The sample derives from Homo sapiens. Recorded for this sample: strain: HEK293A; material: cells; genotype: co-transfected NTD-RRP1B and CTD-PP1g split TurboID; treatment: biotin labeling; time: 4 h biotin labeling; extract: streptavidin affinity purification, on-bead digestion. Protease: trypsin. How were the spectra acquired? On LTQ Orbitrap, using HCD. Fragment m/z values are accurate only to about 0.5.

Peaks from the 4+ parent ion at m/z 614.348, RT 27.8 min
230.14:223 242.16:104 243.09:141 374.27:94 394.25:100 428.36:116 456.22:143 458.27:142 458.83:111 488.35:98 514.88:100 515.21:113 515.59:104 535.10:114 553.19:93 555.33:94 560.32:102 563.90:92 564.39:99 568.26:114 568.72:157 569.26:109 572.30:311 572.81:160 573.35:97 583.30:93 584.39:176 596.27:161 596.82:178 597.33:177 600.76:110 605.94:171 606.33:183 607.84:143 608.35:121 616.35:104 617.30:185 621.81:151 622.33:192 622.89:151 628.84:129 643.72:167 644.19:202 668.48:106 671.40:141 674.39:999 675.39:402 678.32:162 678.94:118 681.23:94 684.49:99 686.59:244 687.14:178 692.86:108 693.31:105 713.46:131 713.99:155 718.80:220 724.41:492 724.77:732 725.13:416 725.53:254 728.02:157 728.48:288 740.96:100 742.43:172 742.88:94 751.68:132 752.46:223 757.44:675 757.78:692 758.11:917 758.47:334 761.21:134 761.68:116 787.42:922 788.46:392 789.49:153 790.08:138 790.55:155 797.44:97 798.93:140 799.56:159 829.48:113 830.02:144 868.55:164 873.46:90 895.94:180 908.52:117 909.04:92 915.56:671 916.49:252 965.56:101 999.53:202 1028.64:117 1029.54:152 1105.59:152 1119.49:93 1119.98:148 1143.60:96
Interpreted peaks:
374.27: y_3
560.32: y_5
617.30: y_6
674.39: y_7
787.42: y_8
915.56: y_9
1028.64: y_10
583.30: y_11^2
908.52: y_16^2
724.77: y_19^3
757.78: y_20^3
713.99: b_12^2
675.39: y_7 iso1
788.46: y_8 iso1
916.49: y_9 iso1
ID: ALVNQLHERVEHIKLGGGEKAR - 99%
Backbone bonds with an ion: 11 of 21
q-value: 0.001
Order not fixed by the main ion series: A1-L2, N4-L6, H7-E11, G18-E19, K20-R22